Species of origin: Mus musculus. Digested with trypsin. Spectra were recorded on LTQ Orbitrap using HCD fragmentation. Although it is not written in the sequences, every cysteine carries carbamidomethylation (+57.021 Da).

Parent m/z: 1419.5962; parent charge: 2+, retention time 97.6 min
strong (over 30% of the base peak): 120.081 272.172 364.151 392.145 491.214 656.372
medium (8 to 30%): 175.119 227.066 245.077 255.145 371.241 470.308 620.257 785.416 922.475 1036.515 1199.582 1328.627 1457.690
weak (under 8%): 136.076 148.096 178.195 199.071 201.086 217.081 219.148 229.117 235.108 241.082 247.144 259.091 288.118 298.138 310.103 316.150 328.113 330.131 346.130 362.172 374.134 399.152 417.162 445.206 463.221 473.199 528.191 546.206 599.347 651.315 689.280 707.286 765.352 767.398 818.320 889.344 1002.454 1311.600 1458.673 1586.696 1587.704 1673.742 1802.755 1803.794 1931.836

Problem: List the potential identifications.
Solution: [Acetyl]-SDFVESEAEESEEEYNHEGEVVPR, probability 0.99

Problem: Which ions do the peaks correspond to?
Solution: y1 (175.119); y2 (272.172); y3 (371.241); y4 (470.308); y5 (599.347); y6 (656.372); y7 (785.416); y8 (922.475); y9 (1036.515); y10 (1199.582); y11 (1328.627); y13 (1586.696); y14 (1673.742); y16 (1931.836); b2 (245.077); b3 (392.145); b4 (491.214); b5 (620.257); b6 (707.286); y2-NH3 (255.145); y7-H2O (767.398); y11-NH3 (1311.600); b2-H2O (227.066); b3-H2O (374.134); b4-H2O (473.199); b6-H2O (689.280); b7-H2O (818.320); a2 (217.081); a3 (364.151); a4 (463.221); internal EA (201.086); internal FV-CO (219.148); internal VE (229.117); internal EE-H2O (241.082); internal FV (247.144); internal EE (259.091); internal SEA (288.118); internal VES-H2O (298.138); internal VES (316.150); internal EAE (330.131); internal DFV (362.172); internal ESEA (417.162); imm(F) (120.081); imm(Y) (136.076); y13 iso1 (1587.704)